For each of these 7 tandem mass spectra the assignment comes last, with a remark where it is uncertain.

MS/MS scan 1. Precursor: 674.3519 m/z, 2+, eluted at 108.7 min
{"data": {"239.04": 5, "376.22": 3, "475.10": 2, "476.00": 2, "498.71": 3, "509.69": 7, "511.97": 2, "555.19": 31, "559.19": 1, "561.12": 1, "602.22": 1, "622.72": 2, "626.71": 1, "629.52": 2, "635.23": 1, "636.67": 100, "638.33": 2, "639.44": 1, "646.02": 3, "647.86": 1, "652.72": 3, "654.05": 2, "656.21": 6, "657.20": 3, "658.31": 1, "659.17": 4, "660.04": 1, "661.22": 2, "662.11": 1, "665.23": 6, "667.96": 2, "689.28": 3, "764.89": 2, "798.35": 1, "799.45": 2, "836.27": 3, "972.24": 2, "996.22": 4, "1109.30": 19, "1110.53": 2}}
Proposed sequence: [+229.1629]-VFNVFC[+57.0215]LYG, leaning, 80%
Annotated peaks:
1109.30 b7
665.23 precursor-18^2+
239.04 y2
659.17 y5
996.22 b6
836.27 b5
689.28 b4
660.04 y5 iso1

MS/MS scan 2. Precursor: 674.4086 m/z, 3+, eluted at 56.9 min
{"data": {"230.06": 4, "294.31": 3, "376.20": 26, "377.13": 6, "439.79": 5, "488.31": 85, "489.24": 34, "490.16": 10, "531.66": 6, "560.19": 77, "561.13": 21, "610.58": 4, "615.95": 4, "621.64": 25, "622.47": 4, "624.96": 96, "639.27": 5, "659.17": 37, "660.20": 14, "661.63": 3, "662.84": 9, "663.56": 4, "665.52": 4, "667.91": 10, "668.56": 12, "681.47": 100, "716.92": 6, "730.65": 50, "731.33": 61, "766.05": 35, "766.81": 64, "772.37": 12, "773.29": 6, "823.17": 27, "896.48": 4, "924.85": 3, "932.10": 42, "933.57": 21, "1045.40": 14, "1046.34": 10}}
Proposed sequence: [+229.1629]-FLQSASRDRAAVLK[+229.1629] isolated at M+1, leaning, 80%
Annotated peaks:
681.47 b10^2+
766.81 b12^2+
730.65 y5
659.17 y4
766.05 y12^2+
823.17 b13^2+
376.20 y1
660.20 y4 iso1
667.91 precursor-18^3+
716.92 b11^2+

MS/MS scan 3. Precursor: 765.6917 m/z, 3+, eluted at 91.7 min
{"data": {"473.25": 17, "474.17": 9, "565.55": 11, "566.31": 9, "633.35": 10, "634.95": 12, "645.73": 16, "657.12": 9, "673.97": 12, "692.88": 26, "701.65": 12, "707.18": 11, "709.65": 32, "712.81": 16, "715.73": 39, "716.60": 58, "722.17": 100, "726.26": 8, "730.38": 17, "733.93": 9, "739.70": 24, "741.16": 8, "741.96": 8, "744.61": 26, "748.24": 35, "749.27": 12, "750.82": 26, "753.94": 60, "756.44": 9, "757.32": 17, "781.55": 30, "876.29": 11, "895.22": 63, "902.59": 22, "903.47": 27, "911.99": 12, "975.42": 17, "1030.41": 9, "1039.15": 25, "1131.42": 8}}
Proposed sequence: [+229.1629]-GEMSNPGEVC[+57.0215]SALNLC[+57.0215]QSL, tentative, 60%
Annotated peaks:
895.22 b15^2+
715.73 b12-18^2+
748.24 b5
781.55 b13^2+
1039.15 b17^2+
902.59 b7
730.38 b5-18
975.42 b16^2+
645.73 b10^2+
749.27 b5 iso1

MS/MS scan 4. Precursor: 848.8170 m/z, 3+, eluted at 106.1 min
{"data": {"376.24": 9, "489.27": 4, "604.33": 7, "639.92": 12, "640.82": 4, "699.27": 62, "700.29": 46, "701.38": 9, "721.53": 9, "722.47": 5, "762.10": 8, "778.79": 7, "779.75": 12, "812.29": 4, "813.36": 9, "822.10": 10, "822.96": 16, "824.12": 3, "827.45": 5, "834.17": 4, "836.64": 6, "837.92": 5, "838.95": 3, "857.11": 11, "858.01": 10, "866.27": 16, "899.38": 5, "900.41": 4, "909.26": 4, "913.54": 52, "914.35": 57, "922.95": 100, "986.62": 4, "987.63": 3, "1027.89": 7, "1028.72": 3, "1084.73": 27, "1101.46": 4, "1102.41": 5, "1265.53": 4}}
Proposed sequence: [+229.1629]-SQVVHVAQEAYDSSLPLIK[+229.1629] isolated at M+2, confident, 98%
Annotated peaks:
922.95 b15^2+
699.27 y4
913.54 b15-18^2+
866.27 b14^2+
639.92 b10^2+
857.11 b14-18^2+
376.24 y1
721.53 b11^2+
813.36 b13-18^2+
778.79 b12^2+
604.33 b9^2+
986.62 y7
489.27 y2
987.63 y7 iso1

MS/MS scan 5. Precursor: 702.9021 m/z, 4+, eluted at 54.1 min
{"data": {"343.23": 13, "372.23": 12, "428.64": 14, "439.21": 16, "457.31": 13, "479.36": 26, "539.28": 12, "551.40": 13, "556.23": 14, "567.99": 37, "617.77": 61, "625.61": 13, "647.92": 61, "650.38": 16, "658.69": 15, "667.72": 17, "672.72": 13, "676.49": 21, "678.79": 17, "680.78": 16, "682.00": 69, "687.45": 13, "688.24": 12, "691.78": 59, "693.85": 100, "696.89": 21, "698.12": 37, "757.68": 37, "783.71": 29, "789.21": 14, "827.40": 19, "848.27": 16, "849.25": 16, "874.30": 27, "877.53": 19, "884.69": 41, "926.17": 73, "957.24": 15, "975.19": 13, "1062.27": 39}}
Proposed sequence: [+229.1629]-RDLELTPTSGTLC[+57.0215]GSLSGK[+229.1629]K[+229.1629] isolated at M+1, confident, 99%
Annotated peaks:
926.17 y14^2+
647.92 y8^2+
617.77 y14^3+
698.12 precursor-18^4+
567.99 y7^2+
757.68 b12^2+
783.71 y11^2+
479.36 b6^2+
827.40 y12^2+
877.53 y4 or y13^2+
650.38 b10^2+
372.23 b4^2+

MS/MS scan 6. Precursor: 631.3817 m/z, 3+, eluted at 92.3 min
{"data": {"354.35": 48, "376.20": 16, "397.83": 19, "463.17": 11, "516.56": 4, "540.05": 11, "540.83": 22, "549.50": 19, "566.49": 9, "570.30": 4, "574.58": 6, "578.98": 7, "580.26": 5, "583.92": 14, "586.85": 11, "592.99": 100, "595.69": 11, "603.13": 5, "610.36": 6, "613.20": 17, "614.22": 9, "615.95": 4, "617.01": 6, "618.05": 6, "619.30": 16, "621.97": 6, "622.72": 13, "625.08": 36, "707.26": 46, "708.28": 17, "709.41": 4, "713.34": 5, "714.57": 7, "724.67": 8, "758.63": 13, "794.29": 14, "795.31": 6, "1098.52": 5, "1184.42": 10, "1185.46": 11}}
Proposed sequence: [+229.1629]-LLLGSPSSLSPFSK[+229.1629] isolated at M+1, confident, 99%
Annotated peaks:
592.99 b10^2+
354.35 y4^2+
707.26 y4
625.08 precursor-18^3+
549.50 b9^2+
397.83 y5^2+
708.28 y4 iso1
376.20 y1
583.92 b10-18^2+
794.29 y5
758.63 b13^2+
463.17 y2
610.36 y3
795.31 y5 iso1
713.34 b5

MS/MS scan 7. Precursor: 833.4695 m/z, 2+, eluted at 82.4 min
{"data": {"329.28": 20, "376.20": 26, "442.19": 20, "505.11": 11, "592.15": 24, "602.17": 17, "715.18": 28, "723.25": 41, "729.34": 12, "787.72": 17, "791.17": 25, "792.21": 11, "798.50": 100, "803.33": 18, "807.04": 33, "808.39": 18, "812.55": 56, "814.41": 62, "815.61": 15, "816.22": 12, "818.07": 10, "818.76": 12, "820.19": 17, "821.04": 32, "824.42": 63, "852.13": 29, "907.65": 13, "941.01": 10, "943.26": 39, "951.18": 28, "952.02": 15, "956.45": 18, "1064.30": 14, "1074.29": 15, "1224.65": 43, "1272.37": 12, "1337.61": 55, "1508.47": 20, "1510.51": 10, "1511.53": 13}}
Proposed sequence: [+229.1629]-VLC[+57.0215]LVEMSEK[+229.1629], confident, 99%
Annotated peaks:
824.42 precursor-18^2+
814.41 b5
1337.61 y9
1224.65 y8
723.25 y4
943.26 b6
852.13 y5
715.18 b4
951.18 y6
376.20 y1
592.15 y3
329.28 b1
442.19 b2
602.17 b3
952.02 y6 iso1
1074.29 b7
1064.30 y7
505.11 y2

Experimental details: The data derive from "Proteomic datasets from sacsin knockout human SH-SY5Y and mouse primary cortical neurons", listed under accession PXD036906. The origin of the sample is Mus musculus. The enzyme used for digestion was trypsin. Fragmentation mode: CID. Fragment m/z values are accurate only to about 0.5.